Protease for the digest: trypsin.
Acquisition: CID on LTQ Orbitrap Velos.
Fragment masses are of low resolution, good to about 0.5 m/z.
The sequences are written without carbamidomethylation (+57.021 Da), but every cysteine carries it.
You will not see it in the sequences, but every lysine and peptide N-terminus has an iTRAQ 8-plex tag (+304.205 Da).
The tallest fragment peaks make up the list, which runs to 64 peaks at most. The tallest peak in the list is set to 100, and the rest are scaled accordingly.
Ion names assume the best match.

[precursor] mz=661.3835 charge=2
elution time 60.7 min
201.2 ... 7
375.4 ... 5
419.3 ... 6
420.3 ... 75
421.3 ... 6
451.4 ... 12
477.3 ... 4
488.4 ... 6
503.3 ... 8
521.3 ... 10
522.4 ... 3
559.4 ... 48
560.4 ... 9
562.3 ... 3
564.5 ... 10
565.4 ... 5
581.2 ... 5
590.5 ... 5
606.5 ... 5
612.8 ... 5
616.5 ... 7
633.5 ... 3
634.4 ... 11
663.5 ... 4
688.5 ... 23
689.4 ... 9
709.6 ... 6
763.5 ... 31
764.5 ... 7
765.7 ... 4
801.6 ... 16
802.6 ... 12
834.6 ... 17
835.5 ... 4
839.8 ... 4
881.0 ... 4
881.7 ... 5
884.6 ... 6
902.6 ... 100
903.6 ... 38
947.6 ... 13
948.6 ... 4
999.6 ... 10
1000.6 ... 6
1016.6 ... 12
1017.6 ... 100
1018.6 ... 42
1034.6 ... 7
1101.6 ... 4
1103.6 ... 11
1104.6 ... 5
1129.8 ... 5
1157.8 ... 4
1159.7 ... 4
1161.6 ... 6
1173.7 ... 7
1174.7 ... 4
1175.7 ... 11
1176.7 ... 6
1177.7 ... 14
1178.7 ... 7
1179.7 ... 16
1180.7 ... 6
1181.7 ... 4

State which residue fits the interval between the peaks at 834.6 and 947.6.
That is a gap of 113.0, so it matches leucine or isoleucine (L/I) (residue mass 113.1).

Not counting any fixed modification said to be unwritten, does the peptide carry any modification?
No modifications to list.

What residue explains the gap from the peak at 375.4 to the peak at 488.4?
Between the peaks lies a gap of 113.0, matching leucine or isoleucine (L/I), for which the residue mass is 113.1.

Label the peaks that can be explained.
y_3 (375.4), y_4 (488.4), y_5 (559.4), y_6 (688.5), y_7 (801.6), y_8 (902.6), b_1 (420.3), b_2 (521.3), b_3 (634.4), b_4 (763.5), b_5 (834.6), b_6 (947.6), b_7 (1034.6), y_8-H2O (884.6), b_2-H2O (503.3), b_3-H2O (616.5), b_7-H2O (1016.6), b_8-H2O (1129.8), a_3 (606.5), b_1 isotope (421.3), b_2 isotope (522.4), y_5 isotope (560.4), y_6 isotope (689.4), b_4 isotope (764.5), b_5 isotope (835.5), y_8 isotope (903.6), b_6 isotope (948.6)

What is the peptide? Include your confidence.
* DTIEALSLR (0.99)

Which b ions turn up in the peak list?
b1, b2, b3, b4, b5, b6 and b7.

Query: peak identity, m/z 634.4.
m/z 634.4 represents b_3, namely the first 3 residues (DTI), charge 1+.